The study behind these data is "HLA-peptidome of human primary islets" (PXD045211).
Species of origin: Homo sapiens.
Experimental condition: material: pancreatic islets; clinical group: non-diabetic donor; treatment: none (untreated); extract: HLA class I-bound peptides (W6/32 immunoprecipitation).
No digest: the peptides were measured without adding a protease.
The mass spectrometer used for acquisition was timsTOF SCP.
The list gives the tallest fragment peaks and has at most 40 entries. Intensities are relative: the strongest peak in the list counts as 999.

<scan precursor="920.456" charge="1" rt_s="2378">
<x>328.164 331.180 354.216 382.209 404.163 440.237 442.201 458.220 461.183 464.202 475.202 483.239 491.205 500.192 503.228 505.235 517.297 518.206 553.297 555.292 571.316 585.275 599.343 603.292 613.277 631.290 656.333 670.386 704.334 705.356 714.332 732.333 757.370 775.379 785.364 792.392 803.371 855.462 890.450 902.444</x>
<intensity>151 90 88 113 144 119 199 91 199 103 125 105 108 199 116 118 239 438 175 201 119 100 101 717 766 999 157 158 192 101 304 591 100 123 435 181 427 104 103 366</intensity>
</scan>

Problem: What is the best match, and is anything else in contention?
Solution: GASGMGGITAV - high

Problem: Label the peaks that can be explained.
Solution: 404.163 = b5, 461.183 = b6, 500.192 = b7-H2O, 517.297 = y6, 518.206 = b7, 603.292 = a8, 613.277 = b8-H2O, 631.290 = b8, 704.334 = a9, 705.356 = y8, 714.332 = b9-H2O, 732.333 = b9, 775.379 = a10, 785.364 = b10-H2O, 792.392 = y9, 803.371 = b10, 902.444 = precursor-H2O

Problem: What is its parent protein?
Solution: Keratin, type II cytoskeletal 8 (KRT8, P05787), residues 56 to 66.